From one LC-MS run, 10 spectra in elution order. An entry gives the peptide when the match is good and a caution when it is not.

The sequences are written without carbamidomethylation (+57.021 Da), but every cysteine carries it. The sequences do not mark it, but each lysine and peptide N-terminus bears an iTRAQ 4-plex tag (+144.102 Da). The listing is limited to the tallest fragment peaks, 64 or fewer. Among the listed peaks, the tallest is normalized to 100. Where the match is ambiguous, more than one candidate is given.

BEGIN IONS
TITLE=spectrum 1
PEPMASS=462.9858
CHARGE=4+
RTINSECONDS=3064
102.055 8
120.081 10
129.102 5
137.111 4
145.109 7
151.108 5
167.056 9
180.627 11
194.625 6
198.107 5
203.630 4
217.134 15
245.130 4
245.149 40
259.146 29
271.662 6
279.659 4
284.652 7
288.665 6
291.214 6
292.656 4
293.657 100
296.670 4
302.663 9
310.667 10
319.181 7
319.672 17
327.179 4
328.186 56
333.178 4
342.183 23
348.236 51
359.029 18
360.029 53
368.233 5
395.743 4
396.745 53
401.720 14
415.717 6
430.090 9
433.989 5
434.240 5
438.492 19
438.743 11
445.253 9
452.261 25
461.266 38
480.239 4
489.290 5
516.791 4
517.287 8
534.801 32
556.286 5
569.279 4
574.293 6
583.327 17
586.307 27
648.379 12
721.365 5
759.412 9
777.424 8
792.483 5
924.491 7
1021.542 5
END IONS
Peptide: RSTS[Phospho]PIRNNAAHITS (prob. 0.80); or RSTSPIRNNAAHIT[Phospho]S (prob. 0.10)
Labelled peaks under the best match: b5-H3PO4++ (328.186); b3++ (245.149); precursor-H3PO4++++ (438.492); precursor-H3PO4++++ iso1 (438.743); intact tag (145.109); b2++ (194.625); b1++ (151.108); b3 (489.290); b4-H3PO4++ (279.659)

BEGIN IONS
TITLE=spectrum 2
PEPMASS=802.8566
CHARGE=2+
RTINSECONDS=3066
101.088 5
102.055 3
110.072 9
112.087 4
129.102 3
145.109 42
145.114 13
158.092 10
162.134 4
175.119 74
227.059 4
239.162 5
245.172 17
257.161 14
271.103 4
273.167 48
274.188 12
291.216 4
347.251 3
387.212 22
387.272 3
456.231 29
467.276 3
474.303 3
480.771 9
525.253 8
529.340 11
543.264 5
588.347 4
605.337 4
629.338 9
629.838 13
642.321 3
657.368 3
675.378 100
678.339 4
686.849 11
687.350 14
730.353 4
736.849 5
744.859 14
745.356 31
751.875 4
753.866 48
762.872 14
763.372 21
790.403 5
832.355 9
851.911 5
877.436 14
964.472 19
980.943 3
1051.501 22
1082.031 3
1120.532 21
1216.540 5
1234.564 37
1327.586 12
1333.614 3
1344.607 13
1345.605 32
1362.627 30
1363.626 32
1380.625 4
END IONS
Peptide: QNS[Phospho]SSSDSGGSIVR (prob. 0.98)
Labelled peaks: y7 (675.378); y1 (175.119); b1 (273.167); precursor-H3PO4++ (753.866); intact tag (145.109); y13-H3PO4 (1234.564); b3-H3PO4 (456.231); b2 (387.212); y11 (1051.501); y12-H3PO4 (1120.532); y10 (964.472); a1 (245.172); y2-NH3 (257.161); y9 (877.436); y2 (274.188); y1-NH3 (158.092); b7-H3PO4 (832.355); b4-H3PO4 (543.264); y8 (790.403); imm. R-NH3 (112.087); y6 (588.347); y3 (387.272); y7-H2O (657.368); y4 (474.303)

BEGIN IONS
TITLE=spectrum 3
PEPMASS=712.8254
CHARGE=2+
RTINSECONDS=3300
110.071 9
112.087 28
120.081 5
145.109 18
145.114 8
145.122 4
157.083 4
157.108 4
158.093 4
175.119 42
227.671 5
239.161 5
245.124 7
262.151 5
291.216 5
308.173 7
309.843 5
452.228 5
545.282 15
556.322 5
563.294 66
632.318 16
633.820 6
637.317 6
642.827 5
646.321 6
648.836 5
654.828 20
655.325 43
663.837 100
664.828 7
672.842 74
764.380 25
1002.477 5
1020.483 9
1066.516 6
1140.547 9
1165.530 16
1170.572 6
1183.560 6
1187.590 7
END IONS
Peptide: YSGSRS[Phospho]PGFSR (prob. 0.99)
Labelled peaks: precursor-H3PO4++ (663.837); y5 (563.294); y1 (175.119); imm. R-NH3 (112.087); b6-H3PO4 (764.380); intact tag (145.109); y6-H3PO4 (632.318); y5-H2O (545.282); y2-NH3 (245.124); b1 (308.173); y2 (262.151); imm. F (120.081); b3 (452.228); y1-NH3 (158.093); y1-H2O (157.108)

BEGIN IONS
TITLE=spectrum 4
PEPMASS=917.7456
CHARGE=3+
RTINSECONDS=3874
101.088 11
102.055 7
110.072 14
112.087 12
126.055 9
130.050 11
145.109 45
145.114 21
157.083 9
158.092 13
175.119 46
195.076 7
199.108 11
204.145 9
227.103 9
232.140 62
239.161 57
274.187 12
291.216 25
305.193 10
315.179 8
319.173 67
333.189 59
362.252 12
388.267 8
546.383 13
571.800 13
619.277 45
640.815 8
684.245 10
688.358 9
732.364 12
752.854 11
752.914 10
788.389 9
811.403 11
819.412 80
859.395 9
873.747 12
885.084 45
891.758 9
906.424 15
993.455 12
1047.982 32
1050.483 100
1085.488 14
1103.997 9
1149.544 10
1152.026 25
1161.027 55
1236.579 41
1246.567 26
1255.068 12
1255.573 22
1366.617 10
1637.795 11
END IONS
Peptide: STPES[Phospho]GESDKESVGSSSLGNEGSR (prob. 0.90); or STPESGES[Phospho]DKESVGSSSLGNEGSR (prob. 0.05)
Labelled peaks under the best match: y11 (1050.483); y15++ (819.412); y3 (319.173); b1 (232.140); b2 (333.189); y22-H3PO4++ (1161.027); y1 (175.119); intact tag (145.109); y6 (619.277); precursor-H3PO4+++ (885.084); y13 (1236.579); y20-H3PO4++ (1047.982); y9 (906.424); y1-NH3 (158.092); y7 (732.364); y10 (993.455); imm. R-NH3 (112.087); int(TP) (199.108); b12-H3PO4++ (752.854); a2 (305.193); y12 (1149.544); a1 (204.145); int(PE) (227.103); b2-H2O (315.179); imm. E (102.055)

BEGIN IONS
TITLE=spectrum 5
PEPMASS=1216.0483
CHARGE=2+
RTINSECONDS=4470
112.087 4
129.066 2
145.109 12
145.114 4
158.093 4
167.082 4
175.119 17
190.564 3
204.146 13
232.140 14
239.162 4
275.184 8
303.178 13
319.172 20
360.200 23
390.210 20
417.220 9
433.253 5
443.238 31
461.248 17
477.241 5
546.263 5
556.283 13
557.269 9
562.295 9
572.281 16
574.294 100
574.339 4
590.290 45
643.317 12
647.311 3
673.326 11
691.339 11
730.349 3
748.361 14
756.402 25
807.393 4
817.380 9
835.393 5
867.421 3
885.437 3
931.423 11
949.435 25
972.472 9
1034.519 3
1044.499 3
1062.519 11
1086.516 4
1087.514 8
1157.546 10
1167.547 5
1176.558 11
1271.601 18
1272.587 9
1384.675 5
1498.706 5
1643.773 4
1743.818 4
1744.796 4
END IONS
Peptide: SAGTETGSNINANSELS[Phospho]PSAGSR (prob. 0.99)
Labelled peaks: y6 (574.294); b5 (590.290); b4-H2O (443.238); y8-H3PO4 (756.402); b9 (949.435); b3 (360.200); y3 (319.172); y4 (390.210); y13-H3PO4 (1271.601); b4 (461.248); y1 (175.119); b5-H2O (572.281); b1 (232.140); b7 (748.361); b2 (303.178); a1 (204.146); y6-H2O (556.283); y7-H3PO4 (643.317); intact tag (145.109); b6 (691.339); b6-H2O (673.326); b10 (1062.519); b9-H2O (931.423); b11 (1176.558); y12-H3PO4 (1157.546); a5 (562.295); y6-NH3 (557.269); y10-H3PO4 (972.472); b8-H2O (817.380); a2 (275.184); b8 (835.393); y5 (477.241); a4 (433.253); y14-H3PO4 (1384.675); y1-NH3 (158.093); imm. R-NH3 (112.087); y11-H3PO4 (1086.516); y18-H3PO4 (1743.818); a8 (807.393); y9-H3PO4 (885.437); b7-H2O (730.349); b10-H2O (1044.499); a10 (1034.519); int(AG) (129.066)

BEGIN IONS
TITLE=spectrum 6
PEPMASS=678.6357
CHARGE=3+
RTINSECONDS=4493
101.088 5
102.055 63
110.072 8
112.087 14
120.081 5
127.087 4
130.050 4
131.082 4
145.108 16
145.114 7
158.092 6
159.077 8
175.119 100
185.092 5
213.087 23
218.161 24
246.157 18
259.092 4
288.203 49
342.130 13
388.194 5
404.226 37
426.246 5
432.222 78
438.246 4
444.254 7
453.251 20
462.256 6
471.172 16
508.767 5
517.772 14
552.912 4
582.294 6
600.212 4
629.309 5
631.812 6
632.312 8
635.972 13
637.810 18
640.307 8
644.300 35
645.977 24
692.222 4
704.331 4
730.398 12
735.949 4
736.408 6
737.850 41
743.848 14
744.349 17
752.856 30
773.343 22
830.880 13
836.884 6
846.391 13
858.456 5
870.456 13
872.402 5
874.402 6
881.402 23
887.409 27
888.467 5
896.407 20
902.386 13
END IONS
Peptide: TGEPDEEEGTFRSS[Phospho]IR (prob. 0.75); or TGEPDEEEGTFRS[Phospho]SIR (prob. 0.20)
Labelled peaks under the best match: y1 (175.119); b3 (432.222); imm. E (102.055); y2 (288.203); a3 (404.226); b5 (644.300); y13-H3PO4++ (752.856); a1 (218.161); precursor-H3PO4+++ (645.977); int(PD) (213.087); b15-H3PO4++ (881.402); b6 (773.343); y8-H3PO4++ (453.251); b1 (246.157); intact tag (145.108); int(EPDE) (471.172); y9-H3PO4++ (517.772); imm. R-NH3 (112.087); int(EPD) (342.130); b7 (902.386); int(GT) (159.077); y4-H3PO4 (444.254); y10-H3PO4++ (582.294); y1-NH3 (158.092); imm. F (120.081); int(PD-CO) (185.092); int(PDEEE) (600.212); y12-H3PO4++ (704.331); int(GT-CO) (131.082); int(EE) (259.092)

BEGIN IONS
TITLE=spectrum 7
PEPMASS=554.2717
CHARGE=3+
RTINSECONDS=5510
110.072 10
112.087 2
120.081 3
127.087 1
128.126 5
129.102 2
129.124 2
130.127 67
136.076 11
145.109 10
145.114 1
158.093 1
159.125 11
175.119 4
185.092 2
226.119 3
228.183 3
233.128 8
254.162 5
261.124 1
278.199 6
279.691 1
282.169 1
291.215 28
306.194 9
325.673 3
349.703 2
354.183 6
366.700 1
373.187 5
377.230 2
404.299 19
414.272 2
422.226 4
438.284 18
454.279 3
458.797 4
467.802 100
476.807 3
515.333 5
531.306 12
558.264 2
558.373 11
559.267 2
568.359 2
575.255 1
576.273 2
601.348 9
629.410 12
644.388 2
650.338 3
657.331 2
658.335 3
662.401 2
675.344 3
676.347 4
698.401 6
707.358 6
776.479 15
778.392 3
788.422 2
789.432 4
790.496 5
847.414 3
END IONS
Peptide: HAS[Phospho]LDGASPYFK (prob. 0.98)
Labelled peaks: y1 (291.215); y2 (438.284); imm. Y (136.076); imm. H (110.072); intact tag (145.109); y3 (601.348); b6-H3PO4++ (354.183); y4 (698.401); b6-H3PO4 (707.358); b3-H3PO4 (422.226); imm. F (120.081); b5-H3PO4 (650.338); b5-H3PO4++ (325.673); b7-H3PO4 (778.392); y4++ (349.703); b1 (282.169)

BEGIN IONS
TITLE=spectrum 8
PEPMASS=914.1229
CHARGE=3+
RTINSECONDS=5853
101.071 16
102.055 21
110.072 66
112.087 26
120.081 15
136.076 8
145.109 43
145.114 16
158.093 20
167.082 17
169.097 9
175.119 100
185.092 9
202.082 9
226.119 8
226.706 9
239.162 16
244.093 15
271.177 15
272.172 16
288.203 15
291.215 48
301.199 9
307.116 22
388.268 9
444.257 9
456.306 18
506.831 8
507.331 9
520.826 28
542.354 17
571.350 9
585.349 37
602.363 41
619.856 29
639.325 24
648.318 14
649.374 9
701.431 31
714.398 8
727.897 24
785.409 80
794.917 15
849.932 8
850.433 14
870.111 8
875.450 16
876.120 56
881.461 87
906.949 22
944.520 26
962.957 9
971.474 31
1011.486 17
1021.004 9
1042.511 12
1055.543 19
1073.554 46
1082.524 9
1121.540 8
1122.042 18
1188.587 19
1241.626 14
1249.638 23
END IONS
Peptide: LQRPKEES[Phospho]SEDENEVSNILR (prob. 0.90); or LQRPKEESS[Phospho]EDENEVSNILR (prob. 0.10)
Labelled peaks under the best match: y1 (175.119); precursor-H3PO4+++ (881.461); b11-H3PO4++ (785.409); y9 (1073.554); intact tag (145.109); y5 (602.363); b7++ (585.349); b14-H3PO4++ (971.474); y6 (701.431); b8-H3PO4++ (619.856); b6++ (520.826); y8 (944.520); imm. R-NH3 (112.087); b10-H3PO4++ (727.897); b13-H3PO4++ (906.949); imm. E (102.055); y1-NH3 (158.093); y9-H2O (1055.543); y10 (1188.587); b5++ (456.306); b17-H3PO4++ iso1 (1122.042); b3 (542.354); imm. Q (101.071); y2-NH3 (271.177); y2 (288.203); int(EN) (244.093); b12-H3PO4++ iso1 (850.433); int(SN) (202.082); b15-H3PO4++ (1021.004); b17-H3PO4++ (1121.540); b12-H3PO4++ (849.932)

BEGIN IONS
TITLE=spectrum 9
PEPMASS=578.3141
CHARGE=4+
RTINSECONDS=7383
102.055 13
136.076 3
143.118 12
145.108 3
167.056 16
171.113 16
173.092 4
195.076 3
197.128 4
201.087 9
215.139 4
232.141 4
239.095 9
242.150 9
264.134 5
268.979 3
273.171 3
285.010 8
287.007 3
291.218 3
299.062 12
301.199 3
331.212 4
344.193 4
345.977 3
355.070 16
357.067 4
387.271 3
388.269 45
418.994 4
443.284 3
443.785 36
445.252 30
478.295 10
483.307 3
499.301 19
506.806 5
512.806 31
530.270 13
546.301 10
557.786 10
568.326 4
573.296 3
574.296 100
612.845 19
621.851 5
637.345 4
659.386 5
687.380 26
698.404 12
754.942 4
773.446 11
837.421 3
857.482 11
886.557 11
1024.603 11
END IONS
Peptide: SVNEILGLAESS[Phospho]PKEPK (prob. 0.95)
Labelled peaks: b4 (574.296); y2 (388.269); y5++ (443.785); b3 (445.252); b5 (687.380); y3-H2O (499.301); int(LG) (171.113); imm. E (102.055); int(LG-CO) (143.118); y5 (886.557); b7 (857.482); a4 (546.301); y6-H3PO4++ (478.295); int(GLA) (242.150); int(AE) (201.087); a5 (659.386); y9-H3PO4++ (621.851); b2 (331.212); int(AE-CO) (173.092); b1 (232.141); intact tag (145.108); y1 (291.218)

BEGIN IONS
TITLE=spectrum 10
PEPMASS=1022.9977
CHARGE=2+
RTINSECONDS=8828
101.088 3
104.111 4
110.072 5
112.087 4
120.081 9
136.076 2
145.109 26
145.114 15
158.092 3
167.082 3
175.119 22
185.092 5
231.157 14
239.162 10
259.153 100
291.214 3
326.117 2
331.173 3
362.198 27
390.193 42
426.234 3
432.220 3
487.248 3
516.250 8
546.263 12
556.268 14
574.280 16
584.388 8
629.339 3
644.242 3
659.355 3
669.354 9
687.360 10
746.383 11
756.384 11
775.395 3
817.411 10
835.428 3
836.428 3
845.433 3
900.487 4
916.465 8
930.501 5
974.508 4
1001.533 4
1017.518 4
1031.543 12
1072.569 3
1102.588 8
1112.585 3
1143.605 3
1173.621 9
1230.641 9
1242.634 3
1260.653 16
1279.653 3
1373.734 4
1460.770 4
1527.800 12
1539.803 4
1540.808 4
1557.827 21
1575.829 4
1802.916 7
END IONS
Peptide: NMPSLSAATLASLGGTSS[Phospho]R (prob. 0.60); or NMPSLSAATLASLGGTS[Phospho]SR (prob. 0.35); or NMPSLSAATLASLGGT[Phospho]SSR (prob. 0.05)
Labelled peaks under the best match: b1 (259.153); b2 (390.193); a2 (362.198); intact tag (145.109); y1 (175.119); y17-H3PO4 (1557.827); y14-H3PO4 (1260.653); b4 (574.280); a1 (231.157); b4-H2O (556.268); y11-H3PO4 (1031.543); y6-H3PO4 (546.263); y8-H3PO4 (746.383); b6-H2O (756.384); y9-H3PO4 (817.411); b5 (687.360); y13-H3PO4 (1173.621); b5-H2O (669.354); y12-H3PO4 (1102.588); b8 (916.465); y10-H3PO4 (930.501); int(PS) (185.092); imm. R-NH3 (112.087); y15-H3PO4 (1373.734); y16-H3PO4 (1460.770); b9 (1017.518); y1-NH3 (158.092); b7 (845.433); y4-H3PO4 (432.220); y7-H3PO4 (659.355); int(PS-H2O) (167.082); b10-H2O (1112.585); y3-H3PO4 (331.173); b3 (487.248); y6 (644.242)

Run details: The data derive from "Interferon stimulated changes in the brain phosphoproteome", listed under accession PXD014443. The sample under study is from Mus musculus. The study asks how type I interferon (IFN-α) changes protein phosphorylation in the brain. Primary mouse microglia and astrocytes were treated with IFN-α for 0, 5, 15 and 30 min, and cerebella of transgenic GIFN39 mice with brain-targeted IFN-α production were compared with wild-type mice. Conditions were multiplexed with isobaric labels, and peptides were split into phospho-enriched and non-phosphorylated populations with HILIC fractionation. Conditions of this sample: material: primary astrocytes; extract: singly phosphorylated peptides; fraction: 2. The protein sample was treated with trypsin for digestion. Spectra from Q Exactive.